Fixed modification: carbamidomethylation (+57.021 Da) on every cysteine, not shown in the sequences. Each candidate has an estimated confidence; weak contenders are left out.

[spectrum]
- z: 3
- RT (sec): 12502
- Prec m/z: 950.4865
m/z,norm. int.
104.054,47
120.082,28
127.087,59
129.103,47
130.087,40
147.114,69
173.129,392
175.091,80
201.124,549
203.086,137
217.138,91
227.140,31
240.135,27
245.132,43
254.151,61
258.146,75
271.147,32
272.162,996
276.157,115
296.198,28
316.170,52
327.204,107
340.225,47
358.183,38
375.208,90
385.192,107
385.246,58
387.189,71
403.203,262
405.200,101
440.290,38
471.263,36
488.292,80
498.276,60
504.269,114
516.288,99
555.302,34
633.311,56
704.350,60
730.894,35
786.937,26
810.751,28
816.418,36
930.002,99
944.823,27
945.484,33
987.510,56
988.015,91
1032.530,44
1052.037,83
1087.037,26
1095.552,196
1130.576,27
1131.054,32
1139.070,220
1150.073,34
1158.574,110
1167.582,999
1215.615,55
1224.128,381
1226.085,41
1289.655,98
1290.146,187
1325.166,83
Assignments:
ion	m/z
y1	147.114
y2	276.157
y3	405.200
y4	504.269
y5	633.311
y6	704.350
y9	1032.530
y14++	786.937
y17++	930.002
y18++	987.510
y19++	1052.037
y20++	1095.552
y21++	1139.070
y22++	1167.582
y23++	1224.128
y24++	1289.655
y25++	1325.166
b2	201.124
b3	272.162
b4	403.203
b5	516.288
y1-H2O	129.103
y1-NH3	130.087
y2-H2O	258.146
y3-H2O	387.189
y20-NH3++	1087.037
y22-H2O++	1158.574
y23-NH3++	1215.615
b3-H2O	254.151
b4-H2O	385.192
b5-H2O	498.276
b6-H2O	555.302
a2	173.129
a4	375.208
a5	488.292
int. AM-CO	175.091
int. AM	203.086
int. ML-CO	217.138
int. ML	245.132
int. LAM	316.170
imm. M	104.054
y18++ iso1	988.015
y24++ iso1	1290.146
Best candidate: SLAMLGSSEDNTALSRALSQLAEVEEK [secure]
Mods: none
Monoisotopic mass: 2848.4124 Da
Mass error: +8.9 ppm
Intensity explained: 89%
Cleavages seen: 17 of 26
From protein: Sorting nexin-1 (SNX1, Q13596)
Position in protein: 350-376
Protein's organism: Homo sapiens
Residues whose order the peaks leave open: S1-L2, N11-A13, L14-L18, S19-L21

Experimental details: organism=Homo sapiens. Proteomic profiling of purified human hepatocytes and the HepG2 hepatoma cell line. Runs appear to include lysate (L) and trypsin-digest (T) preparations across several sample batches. Sample conditions: method: Q Exactive, LC-MS/MS. Enzyme: trypsin. Peptides were fragmented with HCD.